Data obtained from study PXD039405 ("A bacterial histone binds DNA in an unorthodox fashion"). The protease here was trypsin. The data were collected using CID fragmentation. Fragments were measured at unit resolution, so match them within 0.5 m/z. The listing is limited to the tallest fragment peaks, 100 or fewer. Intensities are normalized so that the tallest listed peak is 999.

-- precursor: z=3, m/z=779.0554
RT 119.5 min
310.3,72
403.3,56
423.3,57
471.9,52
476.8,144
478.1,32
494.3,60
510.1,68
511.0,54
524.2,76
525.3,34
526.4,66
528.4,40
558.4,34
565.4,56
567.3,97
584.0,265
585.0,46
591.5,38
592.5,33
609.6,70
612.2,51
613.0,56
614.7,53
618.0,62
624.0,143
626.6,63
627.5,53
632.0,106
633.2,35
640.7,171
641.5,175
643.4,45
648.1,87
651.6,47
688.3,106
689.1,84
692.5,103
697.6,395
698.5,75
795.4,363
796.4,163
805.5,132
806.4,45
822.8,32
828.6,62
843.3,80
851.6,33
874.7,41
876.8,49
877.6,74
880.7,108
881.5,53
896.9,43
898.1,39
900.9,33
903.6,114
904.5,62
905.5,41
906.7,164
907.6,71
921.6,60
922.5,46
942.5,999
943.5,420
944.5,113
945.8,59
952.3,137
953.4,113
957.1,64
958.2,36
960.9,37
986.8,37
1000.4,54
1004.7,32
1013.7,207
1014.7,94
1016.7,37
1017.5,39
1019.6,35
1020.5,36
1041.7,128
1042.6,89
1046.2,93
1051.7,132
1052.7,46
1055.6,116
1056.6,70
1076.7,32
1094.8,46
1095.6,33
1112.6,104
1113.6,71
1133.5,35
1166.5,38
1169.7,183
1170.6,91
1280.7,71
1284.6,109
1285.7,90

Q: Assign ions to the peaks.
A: 310.3 = y2; 423.3 = y3; 476.8 = b9++; 494.3 = y4; 524.2 = b5; 525.3 = b5 isotope; 565.4 = y5; 584.0 = b11++; 632.0 = b13-H2O++; 640.7 = b13++; 692.5 = y13++ or b7; 697.6 = b14++; 795.4 = y7; 796.4 = y7 isotope; 805.5 = b8; 806.4 = b8 isotope; 906.7 = y17++; 942.5 = y8; 943.5 = y8 isotope; 1013.7 = b20++; 1046.2 = y20++; 1055.6 = y9; 1056.6 = y9 isotope; 1112.6 = y10; 1113.6 = y10 isotope; 1166.5 = b11; 1169.7 = y11; 1170.6 = y11 isotope; 1280.7 = b13; 1284.6 = y12; 1285.7 = y12 isotope

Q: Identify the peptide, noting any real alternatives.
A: FPAAHPALM(ox)VDGGLFDDAAIYK
Confidence in the match: very high

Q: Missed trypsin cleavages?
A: The peptide contains none.

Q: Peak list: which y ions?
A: y2, y3, y4, y5, y7, y8, y9, y10, y11, y12, y17 and y20.